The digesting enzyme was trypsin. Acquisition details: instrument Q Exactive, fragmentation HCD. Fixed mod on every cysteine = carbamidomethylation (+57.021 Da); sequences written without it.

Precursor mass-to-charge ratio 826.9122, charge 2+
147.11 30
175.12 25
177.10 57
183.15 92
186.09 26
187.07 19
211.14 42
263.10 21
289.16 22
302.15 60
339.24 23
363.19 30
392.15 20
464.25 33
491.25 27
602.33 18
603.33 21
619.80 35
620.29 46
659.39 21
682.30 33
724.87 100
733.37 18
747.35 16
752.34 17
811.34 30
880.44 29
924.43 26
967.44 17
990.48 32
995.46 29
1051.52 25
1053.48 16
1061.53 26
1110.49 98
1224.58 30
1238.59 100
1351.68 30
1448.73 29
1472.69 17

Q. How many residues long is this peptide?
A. It contains 14 residues.

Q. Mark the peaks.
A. y1 +K = 147.11; y3 +SE = 363.19; y4 +Q = 491.25; y5 +E = 620.29; y6 +L = 733.37; y7 +F = 880.44; y8 +D = 995.46; y9 +D = 1110.49; y10 +K = 1238.59; y10²⁺ = 619.80; y11 +I = 1351.68; y12 +P = 1448.73; y12²⁺ = 724.87; b3 +GFP = 302.15; a2 = 177.10; int. PI-CO = 183.15; int. PI = 211.14; int. DF = 263.10; int. PIK = 339.24

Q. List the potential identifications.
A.
* GFPIKDDFLEQSEK, probability 99%

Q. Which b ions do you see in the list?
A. b3.